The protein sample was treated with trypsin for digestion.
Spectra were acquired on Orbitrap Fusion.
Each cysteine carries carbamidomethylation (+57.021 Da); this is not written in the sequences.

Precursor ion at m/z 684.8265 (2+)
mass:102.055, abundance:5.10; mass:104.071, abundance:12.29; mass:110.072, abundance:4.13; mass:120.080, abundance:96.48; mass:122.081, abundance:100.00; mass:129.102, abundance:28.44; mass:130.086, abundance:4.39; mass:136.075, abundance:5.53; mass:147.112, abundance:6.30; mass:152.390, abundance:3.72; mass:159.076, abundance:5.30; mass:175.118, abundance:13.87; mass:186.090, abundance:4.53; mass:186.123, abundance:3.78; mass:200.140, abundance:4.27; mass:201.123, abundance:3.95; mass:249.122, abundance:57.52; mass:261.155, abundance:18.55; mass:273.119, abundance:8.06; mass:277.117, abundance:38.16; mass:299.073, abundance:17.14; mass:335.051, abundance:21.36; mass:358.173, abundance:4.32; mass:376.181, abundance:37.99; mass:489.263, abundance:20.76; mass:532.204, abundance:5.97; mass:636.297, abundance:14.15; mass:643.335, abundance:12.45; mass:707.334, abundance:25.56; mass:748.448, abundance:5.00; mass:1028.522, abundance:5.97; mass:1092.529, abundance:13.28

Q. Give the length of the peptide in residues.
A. 13 residues.

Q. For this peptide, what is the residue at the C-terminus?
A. K, that is, lysine.

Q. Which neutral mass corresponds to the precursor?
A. The value is 1367.638 Da, the product of (m/z − 1.00728) and 2.

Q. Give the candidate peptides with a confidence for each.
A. FETGNLAM(ox)IN(deam)GGK [0.99]

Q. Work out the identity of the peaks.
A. 120.080 (F immonium), 249.122 (a2), 277.117 (b2), 376.181 (y4), 129.102 (y1-H2O), 707.334 (y7), 489.263 (y5), 261.155 (y3), 636.297 (y6), 1092.529 (y11), 643.335 (y7-CH4SO), 273.119 (internal TGN), 147.112 (y1), 532.204 (b5-NH3), 159.076 (internal TG), 102.055 (E immonium), 130.086 (y1-NH3), 358.173 (y4-H2O), 186.123 (y2-H2O)

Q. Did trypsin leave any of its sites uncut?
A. There are none.